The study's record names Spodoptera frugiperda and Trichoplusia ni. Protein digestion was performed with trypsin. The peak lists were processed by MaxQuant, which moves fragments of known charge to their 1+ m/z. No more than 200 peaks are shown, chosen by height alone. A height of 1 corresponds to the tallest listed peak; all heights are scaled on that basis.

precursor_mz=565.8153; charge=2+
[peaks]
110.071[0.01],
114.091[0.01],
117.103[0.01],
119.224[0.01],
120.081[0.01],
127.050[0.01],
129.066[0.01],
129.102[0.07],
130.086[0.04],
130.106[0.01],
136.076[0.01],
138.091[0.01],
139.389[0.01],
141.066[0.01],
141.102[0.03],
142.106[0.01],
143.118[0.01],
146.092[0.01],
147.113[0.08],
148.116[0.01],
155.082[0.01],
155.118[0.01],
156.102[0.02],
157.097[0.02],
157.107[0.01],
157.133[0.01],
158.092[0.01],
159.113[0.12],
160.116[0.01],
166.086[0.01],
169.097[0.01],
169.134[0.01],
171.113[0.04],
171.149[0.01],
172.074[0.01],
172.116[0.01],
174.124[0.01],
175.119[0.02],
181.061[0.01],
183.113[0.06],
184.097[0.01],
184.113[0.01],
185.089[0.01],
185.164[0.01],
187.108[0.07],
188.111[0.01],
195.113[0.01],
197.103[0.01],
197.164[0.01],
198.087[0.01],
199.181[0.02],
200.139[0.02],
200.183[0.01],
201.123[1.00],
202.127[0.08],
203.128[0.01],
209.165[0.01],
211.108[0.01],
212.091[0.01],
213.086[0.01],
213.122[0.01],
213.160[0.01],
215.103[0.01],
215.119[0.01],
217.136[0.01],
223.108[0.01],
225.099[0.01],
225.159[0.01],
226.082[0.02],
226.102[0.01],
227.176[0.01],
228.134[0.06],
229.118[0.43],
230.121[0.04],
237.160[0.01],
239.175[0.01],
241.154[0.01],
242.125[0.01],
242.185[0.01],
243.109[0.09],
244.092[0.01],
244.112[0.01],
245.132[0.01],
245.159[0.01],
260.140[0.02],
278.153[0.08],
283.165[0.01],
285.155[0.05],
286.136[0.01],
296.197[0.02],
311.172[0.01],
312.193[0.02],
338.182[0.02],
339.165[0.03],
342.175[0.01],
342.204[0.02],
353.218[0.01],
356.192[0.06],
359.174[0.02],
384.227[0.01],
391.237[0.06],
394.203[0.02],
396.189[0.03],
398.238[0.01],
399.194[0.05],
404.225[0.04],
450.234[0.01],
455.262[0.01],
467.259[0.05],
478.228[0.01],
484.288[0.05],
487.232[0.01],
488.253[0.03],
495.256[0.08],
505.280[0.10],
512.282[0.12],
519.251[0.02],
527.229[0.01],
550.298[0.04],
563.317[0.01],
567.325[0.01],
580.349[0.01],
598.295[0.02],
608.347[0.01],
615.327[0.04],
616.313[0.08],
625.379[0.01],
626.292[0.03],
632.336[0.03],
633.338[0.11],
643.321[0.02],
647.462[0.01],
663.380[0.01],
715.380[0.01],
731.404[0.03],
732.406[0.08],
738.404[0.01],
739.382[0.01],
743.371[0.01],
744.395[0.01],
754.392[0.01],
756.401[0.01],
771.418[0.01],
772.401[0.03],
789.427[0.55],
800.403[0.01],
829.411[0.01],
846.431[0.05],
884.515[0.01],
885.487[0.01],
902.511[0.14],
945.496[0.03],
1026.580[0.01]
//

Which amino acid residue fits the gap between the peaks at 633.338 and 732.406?
Delta = 99.068; match: valine (V) (residue mass 99.068).

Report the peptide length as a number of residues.
The peptide has 10 residues.

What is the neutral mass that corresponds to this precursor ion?
By the relation M = (m/z − 1.00728) × 2, M is 1129.616 Da.

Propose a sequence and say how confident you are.
DLIGVQNLMK
Estimated confidence: 0.99

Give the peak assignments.
- 129.102: y1-H2O
- 130.086: y1-NH3
- 130.106: y1-H2O isotope
- 143.118: int IG-CO
- 147.113: y1
- 148.116: y1 isotope
- 157.097: int GV
- 171.113: int IG
- 172.116: int IG isotope
- 199.181: int LI-CO
- 200.139: int VQ-CO
- 200.183: int LI-CO isotope
- 201.123: a2
- 202.127: a2 isotope
- 203.128: a2 2nd isotope
- 211.108: b2-H2O
- 217.136: int LM-CO
- 227.176: int LI
- 228.134: int VQ
- 229.118: b2
- 230.121: b2 isotope
- 243.109: int QN
- 244.112: int QN isotope
- 245.132: int LM
- 260.140: y2-H2O
- 278.153: y2
- 285.155: int GVQ
- 342.175: int VQN
- 342.204: b3
- 356.192: int QNL
- 359.174: int NLM
- 391.237: y3
- 398.238: int IGVQ
- 455.262: int VQNL
- 487.232: int QNLM
- 488.253: y4-NH3
- 505.280: y4
- 616.313: y5-NH3
- 633.338: y5
- 715.380: y6-NH3
- 732.406: y6
- 772.401: y7-NH3
- 789.427: y7
- 885.487: y8-NH3
- 902.511: y8

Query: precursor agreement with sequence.
With a calculated m/z of 565.8155, the error comes to -0.4 ppm.

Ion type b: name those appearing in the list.
b2 and b3.

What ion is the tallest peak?
Identity of m/z 201.123: a2 - the first 2 residues (DL), charge 1+, minus CO.

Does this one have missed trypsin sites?
No, none.